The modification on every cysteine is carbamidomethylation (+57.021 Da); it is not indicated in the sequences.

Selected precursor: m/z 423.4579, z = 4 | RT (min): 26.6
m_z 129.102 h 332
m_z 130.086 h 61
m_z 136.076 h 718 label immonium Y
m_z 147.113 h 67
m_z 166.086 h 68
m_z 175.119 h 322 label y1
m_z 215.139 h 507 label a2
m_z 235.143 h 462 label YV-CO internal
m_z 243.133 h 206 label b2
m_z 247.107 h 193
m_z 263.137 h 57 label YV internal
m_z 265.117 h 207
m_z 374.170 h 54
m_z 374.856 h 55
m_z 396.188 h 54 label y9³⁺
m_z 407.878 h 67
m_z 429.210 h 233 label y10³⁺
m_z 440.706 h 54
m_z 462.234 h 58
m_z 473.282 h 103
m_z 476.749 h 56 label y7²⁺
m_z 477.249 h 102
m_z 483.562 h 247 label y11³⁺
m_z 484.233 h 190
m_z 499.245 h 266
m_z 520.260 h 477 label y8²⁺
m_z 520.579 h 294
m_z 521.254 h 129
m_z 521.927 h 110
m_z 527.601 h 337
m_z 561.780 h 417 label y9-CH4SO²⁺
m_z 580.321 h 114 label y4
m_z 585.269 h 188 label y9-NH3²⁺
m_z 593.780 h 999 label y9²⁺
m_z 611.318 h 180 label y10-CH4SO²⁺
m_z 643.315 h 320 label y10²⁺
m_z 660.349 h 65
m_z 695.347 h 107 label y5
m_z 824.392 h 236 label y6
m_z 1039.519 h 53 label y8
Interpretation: LEYVM[Oxidation]SKEDNYKR, near certain, 99%
Modified residues: oxidation on M5
Chemical formula: C73H115N19O25S
Precursor error: -0.4 ppm
Backbone bonds with an ion: 9 of 12
Protein: Ras-specific guanine nucleotide-releasing factor RalGPS2 (RALGPS2, Q86X27)
Observed mass: 1689.802 Da
Order taken from the database: L1-E2, N10-K12

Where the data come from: The material is from Homo sapiens. Digested with trypsin. Fragmentation used: HCD.